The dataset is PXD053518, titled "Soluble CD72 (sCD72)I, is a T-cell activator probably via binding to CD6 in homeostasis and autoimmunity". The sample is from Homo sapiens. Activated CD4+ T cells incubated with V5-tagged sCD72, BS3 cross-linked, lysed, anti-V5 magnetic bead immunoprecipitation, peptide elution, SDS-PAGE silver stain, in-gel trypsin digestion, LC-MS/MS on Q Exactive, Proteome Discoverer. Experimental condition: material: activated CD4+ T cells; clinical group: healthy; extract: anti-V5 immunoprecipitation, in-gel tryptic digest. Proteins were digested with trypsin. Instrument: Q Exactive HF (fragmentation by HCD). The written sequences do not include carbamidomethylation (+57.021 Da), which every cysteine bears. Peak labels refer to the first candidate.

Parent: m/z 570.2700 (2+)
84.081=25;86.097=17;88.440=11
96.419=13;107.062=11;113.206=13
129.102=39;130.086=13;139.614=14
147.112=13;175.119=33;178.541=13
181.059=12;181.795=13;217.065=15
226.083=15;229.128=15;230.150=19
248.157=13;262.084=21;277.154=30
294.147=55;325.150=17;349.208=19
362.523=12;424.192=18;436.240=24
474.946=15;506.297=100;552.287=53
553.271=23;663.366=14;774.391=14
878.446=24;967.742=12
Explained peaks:
147.11	y(1)
248.16	y(2)
349.21	y(3)
436.24	y(4)
663.37	y(6)
878.45	y(8)
262.08	b(2)
129.10	y(1)-H2O
130.09	y(1)-NH3
230.15	y(2)-H2O
774.39	y(7)-NH3
84.08	immonium K-NH3
86.10	immonium L/I
Suggested sequence: M[+15.9949]NSQNLSTTK
Assignment confidence: high, 99%
Elemental formula: C44H78N14O19S
Calculated monoisotopic mass: 1138.5288 Da
Precursor mass error: -3.0 ppm
Cleavages seen: 6 of 9
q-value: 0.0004
Species: Homo sapiens
Residues whose order the peaks leave open: M1-N2, S3-Q4, N5-L6